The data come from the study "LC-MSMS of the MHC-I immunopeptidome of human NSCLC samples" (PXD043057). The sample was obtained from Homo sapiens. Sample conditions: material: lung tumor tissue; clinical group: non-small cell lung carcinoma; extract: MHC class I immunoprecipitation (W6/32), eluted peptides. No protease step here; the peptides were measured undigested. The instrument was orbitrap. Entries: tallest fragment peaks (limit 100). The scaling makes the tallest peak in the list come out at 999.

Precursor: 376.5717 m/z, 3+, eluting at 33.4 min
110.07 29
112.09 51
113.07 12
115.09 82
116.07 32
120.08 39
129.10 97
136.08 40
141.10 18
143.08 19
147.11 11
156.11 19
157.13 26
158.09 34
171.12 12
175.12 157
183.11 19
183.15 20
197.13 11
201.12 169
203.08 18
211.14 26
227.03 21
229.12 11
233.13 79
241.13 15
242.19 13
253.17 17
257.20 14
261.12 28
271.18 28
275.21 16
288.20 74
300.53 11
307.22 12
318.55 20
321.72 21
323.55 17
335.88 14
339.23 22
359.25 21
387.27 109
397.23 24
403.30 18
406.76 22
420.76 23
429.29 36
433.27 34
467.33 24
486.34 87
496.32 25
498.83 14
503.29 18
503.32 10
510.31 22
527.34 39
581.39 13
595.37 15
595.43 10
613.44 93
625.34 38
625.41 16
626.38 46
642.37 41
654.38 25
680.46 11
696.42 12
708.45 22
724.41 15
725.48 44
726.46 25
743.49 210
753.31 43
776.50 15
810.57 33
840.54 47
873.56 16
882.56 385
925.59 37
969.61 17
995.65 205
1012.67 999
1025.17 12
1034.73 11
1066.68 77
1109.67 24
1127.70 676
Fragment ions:
112.09 immonium R-NH3
158.09 y1-NH3
175.12 y1
201.12 a2
229.12 b2
271.18 y2-NH3
288.20 y2
300.53 y7³⁺
321.72 y5²⁺
387.27 y3
420.76 b7²⁺
486.34 y4
527.34 internal-LRTR
625.34 b5-NH3
625.41 y5-NH3
642.37 b5
724.41 b6-NH3
725.48 y6-H2O
726.46 y6-NH3
743.49 y6
882.56 y7-NH3
995.65 y8-NH3
1012.67 y8
1127.70 parent
Peptide candidates:
- DLRTRVVLR [0.99]
Calculated monoisotopic mass: 1126.6935 Da | Error: -0.2 ppm | Share of listed intensity explained: 68% | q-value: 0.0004 | Measured neutral mass: 1126.693 Da | Order not fixed by the main ion series: none